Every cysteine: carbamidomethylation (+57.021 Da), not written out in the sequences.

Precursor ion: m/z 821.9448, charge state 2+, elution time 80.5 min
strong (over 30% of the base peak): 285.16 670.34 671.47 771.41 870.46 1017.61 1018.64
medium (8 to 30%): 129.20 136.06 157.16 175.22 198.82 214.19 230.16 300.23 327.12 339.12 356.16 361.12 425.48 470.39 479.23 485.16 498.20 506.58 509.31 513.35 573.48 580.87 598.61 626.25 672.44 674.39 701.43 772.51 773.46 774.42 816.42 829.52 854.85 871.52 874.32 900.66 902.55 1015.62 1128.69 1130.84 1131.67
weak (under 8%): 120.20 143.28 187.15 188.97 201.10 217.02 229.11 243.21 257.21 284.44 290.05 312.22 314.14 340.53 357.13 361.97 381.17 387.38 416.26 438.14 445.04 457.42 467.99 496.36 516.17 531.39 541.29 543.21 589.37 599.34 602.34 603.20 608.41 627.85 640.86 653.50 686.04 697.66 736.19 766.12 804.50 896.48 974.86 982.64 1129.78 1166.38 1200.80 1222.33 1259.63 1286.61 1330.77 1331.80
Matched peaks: F immonium (120.20), a(2) (129.20), b(2) (157.16), y(1) (175.22), b(3) (214.19), y(2)-NH3 (257.21), a(4) (285.16), a(5) (356.16), y(3) (361.12), y(9)++ (509.31), b(6) (513.35), b(7)-H2O (608.41), b(7) (626.25), y(6) (670.34), y(6) iso1 (671.47), y(7) (771.41), y(7) iso1 (772.51), b(8) (773.46), b(8) iso1 (774.42), y(8) (870.46), y(8) iso1 (871.52), y(9) (1017.61), y(9) iso1 (1018.64), y(11) (1259.63), y(12) (1330.77), y(12) iso1 (1331.80)
ID: GVGVAELFVTPPDSVR (99%)
Chemical formula: C74H119N19O23
Share of listed intensity explained: 49%
Bonds covered: 11 of 15
Protein's organism: Methylorubrum extorquens
Measured neutral mass: 1641.875 Da
Residues whose order the peaks leave open: G1-V2, P11-D13, S14-V15

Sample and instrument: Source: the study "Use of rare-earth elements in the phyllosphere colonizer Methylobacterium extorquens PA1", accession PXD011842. Species sampled: Methylorubrum extorquens PA1. Experimental condition: strain: PA1; material: bacterial cells. The enzyme used for digestion was trypsin. Instrument: Orbitrap Fusion (fragmentation by HCD). Expect fragment mass errors of up to 0.5 m/z.